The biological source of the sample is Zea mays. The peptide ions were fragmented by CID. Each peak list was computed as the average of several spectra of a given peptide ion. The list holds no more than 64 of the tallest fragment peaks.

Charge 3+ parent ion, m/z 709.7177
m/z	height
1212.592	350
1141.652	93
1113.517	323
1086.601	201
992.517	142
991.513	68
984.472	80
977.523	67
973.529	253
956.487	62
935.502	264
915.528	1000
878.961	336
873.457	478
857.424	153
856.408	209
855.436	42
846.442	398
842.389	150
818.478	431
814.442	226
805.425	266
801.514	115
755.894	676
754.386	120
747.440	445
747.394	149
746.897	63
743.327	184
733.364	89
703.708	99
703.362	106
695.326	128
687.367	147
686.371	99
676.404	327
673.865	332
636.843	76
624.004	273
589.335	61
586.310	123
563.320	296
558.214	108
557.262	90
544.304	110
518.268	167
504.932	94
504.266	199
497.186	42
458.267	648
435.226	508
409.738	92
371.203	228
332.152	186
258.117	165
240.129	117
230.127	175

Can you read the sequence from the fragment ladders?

The neutral mass is 2126.131 Da for the 3+ precursor at m/z 709.7177.

y series, read from the C-terminus, starting from water plus a proton (19.018):
y? 435.226: +416.208 = residues not identified by this step
y? 563.320: +128.094 = K
y? 676.404: +113.084 = L/I
y? 747.440: +71.036 = A
y? 818.478: +71.038 = A
y? 915.528: +97.050 = P
Remainder from the last y ion to MH+: 1211.61 = residues not identified by this step

From a start of one proton (1.007), the b ions read from the N-terminal end:
b2 258.117: +257.110 = possibly A + W, or E + Q
b3 371.203: +113.086 = L/I
b4 518.268: +147.065 = F
b6 754.386: +236.118 = possibly H + V
b7 855.436: +101.050 = T
b8 984.472: +129.036 = E
b9 1113.517: +129.045 = E
b10 1212.592: +99.075 = V

These steps get as far as <gap 257.110>LF<gap 236.118>TEEVPAALK<gap 416.208>, leaving the gaps open. Each L may be isoleucine.

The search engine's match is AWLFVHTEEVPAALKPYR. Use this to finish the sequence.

Gap 257.110 -> AW (257.116)
Gap 236.118 -> VH (236.127)
Gap 416.208 -> PYR (416.217)
The peptide's calculated mass is 2126.131 Da.

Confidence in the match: almost certain
Marked peaks: y3 +PYR (435.226), y4 +K (563.320), y5 +L (676.404), y6 +A (747.440), y7 +A (818.478), y7 2+ (409.738), y8 +P (915.528), y8 2+ (458.267), y11 2+ +EEV (636.843), y12 2+ +T (687.367), y13 2+ +H (755.894), y14 2+ +V (805.425), y15 2+ +F (878.961), y15 3+ (586.310), y16 2+ +L (935.502), y16 3+ (624.004), b2 +AW (258.117), b3 +L (371.203), b4 +F (518.268), b6 +VH (754.386), b7 +T (855.436), b8 +E (984.472), b9 +E (1113.517), b9 2+ (557.262), b10 +V (1212.592), y13-H2O 2+ (746.897), a2 (230.127), a8 (956.487), precursor-H2O 3+ (703.708), internal PAA (240.129), internal HTEE (497.186)